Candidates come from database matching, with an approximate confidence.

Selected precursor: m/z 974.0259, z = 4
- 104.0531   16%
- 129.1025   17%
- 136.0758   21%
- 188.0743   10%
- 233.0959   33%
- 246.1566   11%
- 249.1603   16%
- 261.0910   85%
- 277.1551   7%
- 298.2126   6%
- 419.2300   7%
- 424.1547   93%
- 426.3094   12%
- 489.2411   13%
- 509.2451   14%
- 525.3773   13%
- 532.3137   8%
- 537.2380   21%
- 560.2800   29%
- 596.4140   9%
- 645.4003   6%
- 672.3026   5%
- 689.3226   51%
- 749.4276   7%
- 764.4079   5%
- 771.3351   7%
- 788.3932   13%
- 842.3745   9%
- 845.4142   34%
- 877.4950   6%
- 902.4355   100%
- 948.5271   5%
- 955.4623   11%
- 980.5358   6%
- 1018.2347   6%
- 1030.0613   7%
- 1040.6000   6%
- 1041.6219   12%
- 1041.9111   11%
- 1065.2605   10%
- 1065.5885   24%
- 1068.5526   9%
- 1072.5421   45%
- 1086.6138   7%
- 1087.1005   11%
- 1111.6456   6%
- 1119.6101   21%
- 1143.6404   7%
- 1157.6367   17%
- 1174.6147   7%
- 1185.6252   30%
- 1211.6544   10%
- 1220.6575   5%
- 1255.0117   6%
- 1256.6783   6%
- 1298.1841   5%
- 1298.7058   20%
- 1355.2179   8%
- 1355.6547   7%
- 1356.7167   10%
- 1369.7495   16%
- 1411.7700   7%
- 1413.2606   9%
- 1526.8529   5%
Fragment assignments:
246.1566 y2
489.2411 y4
560.2800 y5
689.3226 y6
788.3932 y7
845.4142 y8
902.4355 y9
1072.5421 y11
1185.6252 y12
1298.7058 y13
1369.7495 y14
749.4276 y15^2
1220.6575 y24^2
1356.7167 y27^2
1413.2606 y28^2
1065.2605 y32^3
1119.6101 y33^3
1211.6544 y35^3
261.0910 b2
424.1547 b3
537.2380 b4
771.3351 b6
842.3745 b7
955.4623 b8
1068.5526 b9
1298.1841 b24^2
672.3026 y6-NH3
233.0959 a2
509.2451 a4
249.1603 int. YI-CO
277.1551 int. YI
298.2126 int. ALL
419.2300 int. IYAA
426.3094 int. KAIL
104.0531 M immonium
136.0758 Y immonium
1065.5885 y32^3 isotope
ID: MEYIYAALLLNSAGKEITEDAVKAILVAGGVEANEAR
Confidence: strong, 90%
Mods: none
Precursor error: +11.6 ppm
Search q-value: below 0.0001
Taxon: Methanococcus maripaludis

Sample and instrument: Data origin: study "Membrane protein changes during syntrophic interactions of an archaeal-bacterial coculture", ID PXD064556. Species listed for the study: Nitratidesulfovibrio vulgaris str. Hildenborough and Methanococcus maripaludis S2. Conditions of this sample: treatment: monoculture; material: whole cells; medium: CCMA medium, anaerobic, 37 °C; time: stationary phase. Digestion enzyme: trypsin. Fragmentation was carried out by HCD, with Orbitrap Exploris 480 as the instrument.